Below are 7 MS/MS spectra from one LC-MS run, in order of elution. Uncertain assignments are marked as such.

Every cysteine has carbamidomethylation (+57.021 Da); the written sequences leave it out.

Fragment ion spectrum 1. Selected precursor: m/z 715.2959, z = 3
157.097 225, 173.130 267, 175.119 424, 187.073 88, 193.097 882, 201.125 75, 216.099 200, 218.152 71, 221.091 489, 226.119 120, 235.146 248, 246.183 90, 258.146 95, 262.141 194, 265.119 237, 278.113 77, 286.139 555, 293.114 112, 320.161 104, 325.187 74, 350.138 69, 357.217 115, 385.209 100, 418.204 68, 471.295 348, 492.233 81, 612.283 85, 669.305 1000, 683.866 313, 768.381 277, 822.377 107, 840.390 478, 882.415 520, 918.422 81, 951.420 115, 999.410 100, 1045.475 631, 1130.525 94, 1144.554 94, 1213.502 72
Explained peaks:
  193.097 a2
  221.091 b2
  262.141 y2
  320.161 b3
  492.233 y4
  822.377 y7-H2O
  840.390 y7
  951.420 y8-NH3
Best hit: GYVYESNCSDQPNHTEDK with an M+1 precursor
P(correct): 0.90
Theoretical neutral mass: 2141.8596 Da | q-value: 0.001

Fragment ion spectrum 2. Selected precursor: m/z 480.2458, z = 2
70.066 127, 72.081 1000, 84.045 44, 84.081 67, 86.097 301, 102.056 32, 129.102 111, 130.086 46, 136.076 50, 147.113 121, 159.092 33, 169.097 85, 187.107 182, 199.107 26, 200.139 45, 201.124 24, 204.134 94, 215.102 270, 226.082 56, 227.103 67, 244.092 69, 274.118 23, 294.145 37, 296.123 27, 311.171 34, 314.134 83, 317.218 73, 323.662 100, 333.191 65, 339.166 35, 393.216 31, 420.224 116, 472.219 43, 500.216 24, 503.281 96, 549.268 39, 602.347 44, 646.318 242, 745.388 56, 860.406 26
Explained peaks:
  70.066 imm P
  72.081 imm V
  84.045 imm E-H2O
  84.081 imm K-NH3
  102.056 imm E
  129.102 y1-H2O
  130.086 y1-NH3
  147.113 y1
  159.092 imm W
  187.107 a2
  199.107 PE-CO internal
  215.102 b2
  227.103 PE internal
  274.118 SW internal
  296.123 PES-H2O internal
  314.134 PES internal
  323.662 y5(2+)
  333.191 y2
  393.216 b4-H2O
  420.224 y3
  500.216 PESW internal
  549.268 y4
  646.318 y5
  745.388 y6
  860.406 y7
Best hit: VN[Deamidated]VPESWK
P(correct): 0.99
Theoretical neutral mass: 958.4760 Da | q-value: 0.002

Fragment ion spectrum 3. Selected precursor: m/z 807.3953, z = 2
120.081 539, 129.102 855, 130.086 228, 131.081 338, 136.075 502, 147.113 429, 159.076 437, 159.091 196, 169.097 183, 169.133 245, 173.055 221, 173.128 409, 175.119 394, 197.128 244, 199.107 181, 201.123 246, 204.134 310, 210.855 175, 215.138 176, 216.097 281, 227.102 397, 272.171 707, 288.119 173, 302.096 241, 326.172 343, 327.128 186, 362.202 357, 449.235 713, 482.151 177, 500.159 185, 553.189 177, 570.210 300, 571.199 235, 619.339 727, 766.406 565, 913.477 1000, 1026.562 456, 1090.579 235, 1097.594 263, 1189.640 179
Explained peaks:
  120.081 imm F
  129.102 y1-H2O
  130.086 y1-NH3
  131.081 GT-CO internal
  147.113 y1
  159.076 GT internal
  173.055 b2
  173.128 LS-CO internal
  201.123 LS internal
  204.134 y2
  216.097 NT internal
  302.096 b3
  362.202 y4
  449.235 y5
  500.159 b5-NH3
  570.210 b6-H2O
  571.199 b6-NH3
  619.339 y7
  766.406 y8
  913.477 y9
  1026.562 y10
  1097.594 y11
Best hit: N[Deamidated]GENTAIFFGLSGTGK
P(correct): 0.95
Theoretical neutral mass: 1612.7733 Da | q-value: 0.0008

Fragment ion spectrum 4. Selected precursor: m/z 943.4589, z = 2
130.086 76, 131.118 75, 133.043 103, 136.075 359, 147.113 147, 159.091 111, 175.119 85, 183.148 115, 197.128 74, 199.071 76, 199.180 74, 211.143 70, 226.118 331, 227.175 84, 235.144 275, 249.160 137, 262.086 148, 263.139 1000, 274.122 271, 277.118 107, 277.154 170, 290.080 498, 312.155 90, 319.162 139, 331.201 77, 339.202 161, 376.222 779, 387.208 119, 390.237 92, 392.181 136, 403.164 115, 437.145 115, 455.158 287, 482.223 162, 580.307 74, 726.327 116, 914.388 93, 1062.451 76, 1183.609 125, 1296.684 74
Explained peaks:
  130.086 y1-NH3
  136.075 imm Y
  147.113 y1
  159.091 imm W
  183.148 a2
  211.143 b2
  319.162 y3
  339.202 b3
  482.223 y4
Best hit: LPQLQNEFGMGWYGDK with an M+3 precursor
P(correct): 0.55

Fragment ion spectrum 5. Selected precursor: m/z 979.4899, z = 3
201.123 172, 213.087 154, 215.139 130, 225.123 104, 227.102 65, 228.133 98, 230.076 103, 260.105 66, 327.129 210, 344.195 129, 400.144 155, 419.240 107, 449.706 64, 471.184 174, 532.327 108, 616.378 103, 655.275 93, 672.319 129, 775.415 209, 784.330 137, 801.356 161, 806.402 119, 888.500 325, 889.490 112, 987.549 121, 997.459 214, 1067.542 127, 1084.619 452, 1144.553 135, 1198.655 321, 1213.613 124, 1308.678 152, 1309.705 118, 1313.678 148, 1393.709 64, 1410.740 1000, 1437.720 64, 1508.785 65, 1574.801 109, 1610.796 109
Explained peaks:
  213.087 PD internal
  227.102 EP internal
  228.133 NI internal
  230.076 DN internal
  260.105 b2
  327.129 PDN internal
  344.195 PVF internal
  419.240 y3
  532.327 y4
  655.275 b6-NH3
  672.319 b6
  775.415 y6
  784.330 b7-NH3
  801.356 b7
  888.500 y7
  987.549 y8
  997.459 b9
  1084.619 y9
  1144.553 b10
  1198.655 y10
  1313.678 y11
  1393.709 y12-NH3
  1410.740 y12
Best hit: VCNANIEPVFFAYPDNPVLNEILMR with an M+1 precursor
P(correct): 0.99
Theoretical neutral mass: 2934.4408 Da | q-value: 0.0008

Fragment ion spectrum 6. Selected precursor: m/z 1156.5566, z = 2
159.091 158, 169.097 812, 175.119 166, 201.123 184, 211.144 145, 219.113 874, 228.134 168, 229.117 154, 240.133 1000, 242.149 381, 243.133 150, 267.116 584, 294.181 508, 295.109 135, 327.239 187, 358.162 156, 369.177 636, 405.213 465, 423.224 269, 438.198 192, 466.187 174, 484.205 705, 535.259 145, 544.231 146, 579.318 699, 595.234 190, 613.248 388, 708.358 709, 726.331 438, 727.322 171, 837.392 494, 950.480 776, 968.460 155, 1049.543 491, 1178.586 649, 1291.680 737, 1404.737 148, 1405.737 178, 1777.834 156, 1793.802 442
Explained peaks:
  169.097 PA internal
  201.123 EV-CO internal
  229.117 EV internal
  240.133 PAA internal
  243.133 EL internal
  267.116 a2
  294.181 y2
  295.109 b2
  358.162 DEL internal
  369.177 PAAE internal
  405.213 y3-H2O
  423.224 y3
  484.205 PAAED internal
  579.318 y5
  613.248 PAAEDE internal
  708.358 y6
  837.392 y7
  950.480 y8
  1049.543 y9
  1178.586 y10
  1291.680 y11
  1404.737 y12
  1405.737 y12 isotope
Best hit: YMPAAEDELLEVLEEGVEFK with an M+1 precursor
P(correct): 0.99
Theoretical neutral mass: 2310.0977 Da | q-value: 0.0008

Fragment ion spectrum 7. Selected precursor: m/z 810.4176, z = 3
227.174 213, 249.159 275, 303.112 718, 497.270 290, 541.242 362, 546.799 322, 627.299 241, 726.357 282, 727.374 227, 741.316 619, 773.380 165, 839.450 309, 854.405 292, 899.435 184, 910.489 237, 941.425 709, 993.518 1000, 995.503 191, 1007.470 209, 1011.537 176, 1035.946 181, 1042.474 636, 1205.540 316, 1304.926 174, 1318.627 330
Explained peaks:
  541.242 y4
  627.299 PETLGE internal
  726.357 b7
  741.316 y6
  839.450 b8
  854.405 y7
  910.489 b9
  941.425 y8
  993.518 b10-H2O
  1011.537 b10
  1042.474 y9
  1205.540 y10
  1318.627 y11
Best hit: VPETLGEIATVIYTSLAECYAK with an M+1 precursor
P(correct): 0.99
Theoretical neutral mass: 2427.2243 Da | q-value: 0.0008

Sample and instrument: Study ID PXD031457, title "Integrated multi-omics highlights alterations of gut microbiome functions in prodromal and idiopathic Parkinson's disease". Fecal proteins reduced (DTT), alkylated (iodoacetamide), SP3 bead clean-up, trypsin digestion, two peptide elution fractions; nanoLC on Acclaim PepMap C18 coupled via TriVersa NanoMate to Q Exactive HF, full MS 350-1550 m/z at 120,000 resolution, label-free. Recorded for this sample: organism: human gut metagenome; material: feces. Peptides were generated by digestion with trypsin. Spectrometer: Q Exactive HF.